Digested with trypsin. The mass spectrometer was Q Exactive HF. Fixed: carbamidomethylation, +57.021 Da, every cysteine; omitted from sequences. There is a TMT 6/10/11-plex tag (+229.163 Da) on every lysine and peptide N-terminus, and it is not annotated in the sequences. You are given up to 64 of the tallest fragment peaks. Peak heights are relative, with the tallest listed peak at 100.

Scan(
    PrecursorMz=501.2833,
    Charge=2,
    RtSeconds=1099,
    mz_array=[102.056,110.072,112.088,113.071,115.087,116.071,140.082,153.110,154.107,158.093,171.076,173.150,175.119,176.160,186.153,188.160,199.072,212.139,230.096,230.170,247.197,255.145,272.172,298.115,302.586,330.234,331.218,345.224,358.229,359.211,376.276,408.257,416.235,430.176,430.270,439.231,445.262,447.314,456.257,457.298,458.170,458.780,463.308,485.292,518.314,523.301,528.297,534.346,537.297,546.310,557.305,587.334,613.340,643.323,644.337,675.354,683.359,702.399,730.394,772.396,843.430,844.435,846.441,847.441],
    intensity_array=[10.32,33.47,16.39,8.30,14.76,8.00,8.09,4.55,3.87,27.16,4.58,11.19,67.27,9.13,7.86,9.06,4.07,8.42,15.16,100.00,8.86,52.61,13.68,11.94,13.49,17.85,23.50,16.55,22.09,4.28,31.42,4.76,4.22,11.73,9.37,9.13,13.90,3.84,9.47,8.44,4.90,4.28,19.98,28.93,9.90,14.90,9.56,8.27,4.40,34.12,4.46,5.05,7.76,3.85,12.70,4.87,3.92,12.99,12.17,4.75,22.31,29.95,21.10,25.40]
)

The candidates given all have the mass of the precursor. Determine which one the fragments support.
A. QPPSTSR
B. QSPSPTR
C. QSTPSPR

C
Count the b and y ions that match: 3 for A, 5 for B and 9 for C.

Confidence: very high, 98%
Peak assignments:
230.170 → cleaved tag
175.119 → y1
255.145 → y2-NH3
546.310 → b3
158.093 → y1-NH3
358.229 → b1
330.234 → a1
112.088 → imm. R-NH3
445.262 → b2
272.172 → y2
702.399 → a5
644.337 → y6
730.394 → b5
518.314 → a3
528.297 → b3-H2O
456.257 → y4
439.231 → y4-NH3
557.305 → y5